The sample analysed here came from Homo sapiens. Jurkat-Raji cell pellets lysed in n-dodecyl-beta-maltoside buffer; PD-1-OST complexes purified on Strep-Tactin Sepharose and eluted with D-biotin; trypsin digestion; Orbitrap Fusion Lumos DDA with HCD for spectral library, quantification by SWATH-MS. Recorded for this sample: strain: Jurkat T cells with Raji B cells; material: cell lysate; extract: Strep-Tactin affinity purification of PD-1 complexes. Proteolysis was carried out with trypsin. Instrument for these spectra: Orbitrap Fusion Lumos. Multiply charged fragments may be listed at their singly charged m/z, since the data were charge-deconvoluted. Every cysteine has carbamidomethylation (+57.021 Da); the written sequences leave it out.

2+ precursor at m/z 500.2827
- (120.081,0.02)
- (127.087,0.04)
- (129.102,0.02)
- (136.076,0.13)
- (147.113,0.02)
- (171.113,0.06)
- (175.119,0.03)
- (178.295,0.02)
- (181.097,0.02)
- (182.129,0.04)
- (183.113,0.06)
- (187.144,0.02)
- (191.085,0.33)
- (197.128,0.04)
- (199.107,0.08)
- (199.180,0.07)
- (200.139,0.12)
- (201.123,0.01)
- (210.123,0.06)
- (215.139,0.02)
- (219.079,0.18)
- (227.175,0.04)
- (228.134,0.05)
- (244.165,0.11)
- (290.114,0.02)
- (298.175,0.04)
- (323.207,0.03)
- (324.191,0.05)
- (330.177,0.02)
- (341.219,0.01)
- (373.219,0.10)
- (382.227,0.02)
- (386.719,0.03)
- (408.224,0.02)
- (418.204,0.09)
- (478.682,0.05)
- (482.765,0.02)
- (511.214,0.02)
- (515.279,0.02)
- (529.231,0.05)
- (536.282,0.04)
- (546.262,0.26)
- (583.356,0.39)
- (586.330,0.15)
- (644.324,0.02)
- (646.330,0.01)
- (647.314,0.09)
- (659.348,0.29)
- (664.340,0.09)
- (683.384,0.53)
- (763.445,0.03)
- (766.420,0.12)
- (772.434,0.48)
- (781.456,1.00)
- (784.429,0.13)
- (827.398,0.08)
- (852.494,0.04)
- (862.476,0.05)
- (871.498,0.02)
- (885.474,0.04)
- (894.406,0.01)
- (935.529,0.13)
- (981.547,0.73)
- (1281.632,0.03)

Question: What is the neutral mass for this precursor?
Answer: The calculation (m/z − 1.00728) × 2 returns 998.551 Da.

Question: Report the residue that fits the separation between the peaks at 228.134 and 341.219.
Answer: The gap comes to 113.085. The residue that fits is leucine or isoleucine (L/I), residue mass 113.084.

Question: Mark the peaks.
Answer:
| m/z | ion |
|---|---|
| 175.119 | y1 |
| 418.204 | y3 |
| 546.262 | y4 |
| 659.348 | y5 |
| 330.177 | y5++ |
| 772.434 | y6 |
| 386.719 | y6++ |
| 871.498 | y7 |
| 228.134 | b2 |
| 341.219 | b3 |
| 529.231 | y4-NH3 |
| 210.123 | b2-H2O |
| 323.207 | b3-H2O |
| 324.191 | b3-NH3 |
| 200.139 | a2 |

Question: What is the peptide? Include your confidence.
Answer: QVLLQNER
Confidence: 0.99

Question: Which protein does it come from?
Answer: Inositol 1,4,5-triphosphate receptor associated 2 (IRAG2, Q12912), residues 337 to 344.

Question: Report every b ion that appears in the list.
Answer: b2 and b3.

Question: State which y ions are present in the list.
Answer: y1, y3, y4, y5, y6 and y7.

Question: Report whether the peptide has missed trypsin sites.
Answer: No missed cleavages.